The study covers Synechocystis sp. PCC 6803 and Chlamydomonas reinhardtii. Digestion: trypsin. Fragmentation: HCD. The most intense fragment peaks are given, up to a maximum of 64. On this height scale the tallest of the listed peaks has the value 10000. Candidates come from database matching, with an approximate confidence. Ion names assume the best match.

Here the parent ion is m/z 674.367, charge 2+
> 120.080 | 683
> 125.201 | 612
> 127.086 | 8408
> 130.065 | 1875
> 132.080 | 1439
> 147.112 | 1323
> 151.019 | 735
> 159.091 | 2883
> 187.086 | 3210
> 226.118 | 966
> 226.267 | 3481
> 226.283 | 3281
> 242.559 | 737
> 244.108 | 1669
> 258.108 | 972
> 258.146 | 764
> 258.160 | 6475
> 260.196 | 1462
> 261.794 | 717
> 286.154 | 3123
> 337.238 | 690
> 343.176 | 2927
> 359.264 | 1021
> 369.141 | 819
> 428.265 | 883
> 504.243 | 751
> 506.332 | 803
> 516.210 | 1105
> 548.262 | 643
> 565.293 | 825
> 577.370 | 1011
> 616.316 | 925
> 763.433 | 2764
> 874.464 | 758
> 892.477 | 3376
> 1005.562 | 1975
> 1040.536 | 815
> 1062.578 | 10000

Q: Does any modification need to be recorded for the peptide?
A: The answer is no.

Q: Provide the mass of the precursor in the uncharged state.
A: Take the m/z, subtract 1.00728, multiply what remains by 2, and you get 1346.719 Da.

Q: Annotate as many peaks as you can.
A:
- y1, 147.112
- y2, 260.196
- y3, 359.264
- y4, 506.332
- y5, 577.370
- y7, 763.433
- y8, 892.477
- y9, 1005.562
- y10, 1062.578
- b2, 286.154
- b3, 343.176
- y8-H2O, 874.464
- y11-NH3++, 616.316
- a2, 258.160
- WG internal, 244.108
- GEA internal, 258.108
- imm F, 120.080
- imm W, 159.091

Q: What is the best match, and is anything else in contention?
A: VWGLEGEAFVLK (confidence 99%)

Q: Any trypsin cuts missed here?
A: No missed cleavages.

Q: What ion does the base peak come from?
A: m/z 1062.578 is due to y10, that is, the last 10 residues (GLEGEAFVLK), charge 1+.

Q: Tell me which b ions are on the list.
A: b2 and b3.